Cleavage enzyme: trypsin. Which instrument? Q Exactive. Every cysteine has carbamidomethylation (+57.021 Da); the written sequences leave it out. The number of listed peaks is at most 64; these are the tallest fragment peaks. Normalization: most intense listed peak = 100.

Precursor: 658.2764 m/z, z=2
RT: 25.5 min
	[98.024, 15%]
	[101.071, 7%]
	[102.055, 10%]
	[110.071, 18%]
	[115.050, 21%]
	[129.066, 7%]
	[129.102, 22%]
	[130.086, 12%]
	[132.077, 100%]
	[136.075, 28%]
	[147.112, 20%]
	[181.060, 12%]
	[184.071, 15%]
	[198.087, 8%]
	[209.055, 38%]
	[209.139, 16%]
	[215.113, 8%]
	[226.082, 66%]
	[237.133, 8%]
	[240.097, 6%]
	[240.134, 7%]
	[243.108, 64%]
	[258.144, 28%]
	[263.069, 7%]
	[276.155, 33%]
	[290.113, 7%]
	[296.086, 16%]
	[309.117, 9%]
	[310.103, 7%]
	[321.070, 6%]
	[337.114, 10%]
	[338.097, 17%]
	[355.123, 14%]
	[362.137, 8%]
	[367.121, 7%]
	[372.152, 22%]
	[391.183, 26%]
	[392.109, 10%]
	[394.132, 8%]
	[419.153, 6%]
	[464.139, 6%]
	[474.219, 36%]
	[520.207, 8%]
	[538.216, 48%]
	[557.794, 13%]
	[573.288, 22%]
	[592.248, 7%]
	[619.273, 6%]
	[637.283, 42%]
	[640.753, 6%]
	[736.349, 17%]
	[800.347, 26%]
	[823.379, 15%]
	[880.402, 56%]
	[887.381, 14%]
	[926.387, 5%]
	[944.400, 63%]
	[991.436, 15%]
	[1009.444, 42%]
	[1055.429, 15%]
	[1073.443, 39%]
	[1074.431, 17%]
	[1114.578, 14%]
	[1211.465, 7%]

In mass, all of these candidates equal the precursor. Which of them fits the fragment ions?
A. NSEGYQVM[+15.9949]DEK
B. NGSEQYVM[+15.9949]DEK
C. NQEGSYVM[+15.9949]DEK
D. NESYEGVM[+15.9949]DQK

C, namely NQEGSYVM[+15.9949]DEK. Match counts for b and y ions: 5 for A, 6 for B, 11 for C and 1 for D.

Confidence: 99%
Fragment ions: 101.07 imm. Q, 102.06 imm. E, 129.10 y1-H2O, 130.09 y1-NH3, 136.08 imm. Y, 147.11 y1, 215.11 a2, 226.08 b2-NH3, 243.11 b2, 258.14 y2-H2O, 263.07 int M[+15.9949]D, 276.16 y2, 355.12 b3-NH3, 362.14 int VM[+15.9949]D, 372.15 b3, 391.18 y3, 392.11 int M[+15.9949]DE, 474.22 y4-CH4SO, 520.21 y4-H2O, 538.22 y4, 573.29 y5-CH4SO, 592.25 y10-H2O 2+, 619.27 y5-H2O, 637.28 y5, 736.35 y6-CH4SO, 800.35 y6, 823.38 y7-CH4SO, 880.40 y8-CH4SO, 887.38 y7, 926.39 y8-H2O, 944.40 y8, 1009.44 y9-CH4SO, 1055.43 y9-H2O, 1073.44 y9